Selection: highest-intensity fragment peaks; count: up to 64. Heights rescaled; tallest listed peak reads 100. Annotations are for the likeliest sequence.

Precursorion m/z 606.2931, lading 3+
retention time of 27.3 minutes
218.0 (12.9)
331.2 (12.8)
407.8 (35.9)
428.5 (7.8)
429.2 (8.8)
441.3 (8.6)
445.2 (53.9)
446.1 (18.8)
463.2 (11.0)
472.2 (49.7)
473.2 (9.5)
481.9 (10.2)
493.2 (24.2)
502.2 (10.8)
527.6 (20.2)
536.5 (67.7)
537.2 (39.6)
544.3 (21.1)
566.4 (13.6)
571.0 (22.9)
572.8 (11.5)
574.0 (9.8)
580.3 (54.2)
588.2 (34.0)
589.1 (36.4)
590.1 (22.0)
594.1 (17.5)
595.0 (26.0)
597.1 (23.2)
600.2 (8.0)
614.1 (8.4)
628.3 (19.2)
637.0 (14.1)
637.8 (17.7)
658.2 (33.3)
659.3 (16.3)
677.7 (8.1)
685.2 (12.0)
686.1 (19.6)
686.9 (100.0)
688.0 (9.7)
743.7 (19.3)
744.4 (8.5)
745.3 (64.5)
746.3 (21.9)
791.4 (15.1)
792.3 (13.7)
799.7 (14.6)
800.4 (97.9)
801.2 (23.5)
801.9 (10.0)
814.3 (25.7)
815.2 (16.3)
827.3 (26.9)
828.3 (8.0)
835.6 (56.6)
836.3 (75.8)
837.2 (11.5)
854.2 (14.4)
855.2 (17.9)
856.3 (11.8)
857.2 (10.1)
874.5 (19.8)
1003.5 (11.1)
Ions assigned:
y2 +AK	218.0
y3 +L	331.2
y4 +N	445.2
y5 +V	544.3
y6 +N	658.2
y7 +S	745.3
y8 +Q[Deamidated]	874.5
y9 +E	1003.5
y9²⁺	502.2
b5	614.1
b6 +A	685.2
b7 +E	814.3
b7²⁺	407.8
b8²⁺ +E	472.2
b9²⁺ +Q[Deamidated]	536.5
b10²⁺ +S	580.3
b12²⁺ +NV	686.9
b13²⁺ +N	743.7
b14²⁺ +L	800.4
b15²⁺ +A	836.3
y8-H2O²⁺	428.5
b5-NH3	597.1
b8-H2O²⁺	463.2
b9-H2O²⁺	527.6
b11-H2O²⁺	628.3
b12-H2O²⁺	677.7
b14-H2O²⁺	791.4
precursor-H2O³⁺	600.2
y4 iso1	446.1
y6 iso1	659.3
y7 iso1	746.3
b7 iso1	815.2
Best hit: RQAEEAEEQ[Deamidated]SNVNLAK (0.80); else RQAEEAEEQSN[Deamidated]VNLAK (0.20)
Too few site-determining ions to place the modification firmly.

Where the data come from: Protease: trypsin. Fragmentation method: CID. Fragment tolerance: 0.5 m/z.